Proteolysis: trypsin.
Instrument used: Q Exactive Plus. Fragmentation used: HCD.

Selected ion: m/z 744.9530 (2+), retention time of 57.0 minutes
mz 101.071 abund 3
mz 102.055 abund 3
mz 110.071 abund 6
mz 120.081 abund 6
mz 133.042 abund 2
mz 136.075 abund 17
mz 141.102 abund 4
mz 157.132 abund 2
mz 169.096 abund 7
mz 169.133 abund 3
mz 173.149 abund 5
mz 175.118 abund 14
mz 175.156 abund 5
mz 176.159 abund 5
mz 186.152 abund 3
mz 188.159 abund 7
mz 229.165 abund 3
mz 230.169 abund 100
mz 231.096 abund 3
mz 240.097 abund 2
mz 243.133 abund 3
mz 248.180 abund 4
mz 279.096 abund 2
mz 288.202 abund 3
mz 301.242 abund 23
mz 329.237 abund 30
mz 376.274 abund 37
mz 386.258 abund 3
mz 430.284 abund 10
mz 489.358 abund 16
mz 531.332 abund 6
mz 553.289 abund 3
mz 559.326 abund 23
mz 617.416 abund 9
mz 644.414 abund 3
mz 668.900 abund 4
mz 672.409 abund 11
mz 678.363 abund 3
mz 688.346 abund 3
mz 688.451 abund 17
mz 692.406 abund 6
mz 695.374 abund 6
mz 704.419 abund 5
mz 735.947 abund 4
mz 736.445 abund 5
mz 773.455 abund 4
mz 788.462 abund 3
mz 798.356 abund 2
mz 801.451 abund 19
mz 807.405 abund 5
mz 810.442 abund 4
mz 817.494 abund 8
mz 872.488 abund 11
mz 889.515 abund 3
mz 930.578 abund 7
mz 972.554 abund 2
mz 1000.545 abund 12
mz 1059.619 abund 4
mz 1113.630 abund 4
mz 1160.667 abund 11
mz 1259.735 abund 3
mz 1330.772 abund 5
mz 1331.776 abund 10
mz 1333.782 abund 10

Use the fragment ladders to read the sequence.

The precursor has m/z 744.9530 and charge 2+, which gives a neutral mass of 1487.891 Da.

From the C-terminus, the y series, with water plus one proton (19.018) as its origin:
y1 376.274: +357.256 = K(+229.16)
y2 489.358: +113.084 = L/I
y3 617.416: +128.058 = Q
y4 688.451: +71.035 = A
y5 817.494: +129.043 = E
y6 930.578: +113.084 = L/I
y7 1059.619: +129.041 = E
y8 1160.667: +101.048 = T
Final y -> MH+: 328.23 = V with the terminal +229.16

b series, N-terminal residue first, counted from a proton (1.007):
b1 329.237: +328.230 = V with the terminal +229.16
b2 430.284: +101.047 = T
b3 559.326: +129.042 = E
b4 672.409: +113.083 = L/I
b5 801.451: +129.042 = E
b6 872.488: +71.037 = A
b7 1000.545: +128.057 = Q
b8 1113.630: +113.085 = L/I
From: last b ion; to: whole peptide (MH+ - H2O); difference: 357.26 = K(+229.16)

The match is the peptide [TMT6plex]-VTELEAQLK[TMT6plex]. Its calculated mass is 1487.896 Da. The steps do not tell L from I, so the letters chosen there are not shown by the ladders.

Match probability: 99%
Fragment assignments: imm Q (101.071), imm E (102.055), whole tag (230.169), int(TE) (231.096), int(EL) (243.133), a1 (301.242), b1 (329.237), y1 (376.274), b2 (430.284), y2 (489.358), a3 (531.332), b3 (559.326), y3 (617.416), a4 (644.414), b4 (672.409), y4 (688.451), precursor-H2O 2+ (735.947), precursor-NH3 2+ (736.445), a5 (773.455), b5 (801.451), y5 (817.494), b6 (872.488), y6 (930.578), a7 (972.554), b7 (1000.545), y7 (1059.619), b8 (1113.630), y8 (1160.667)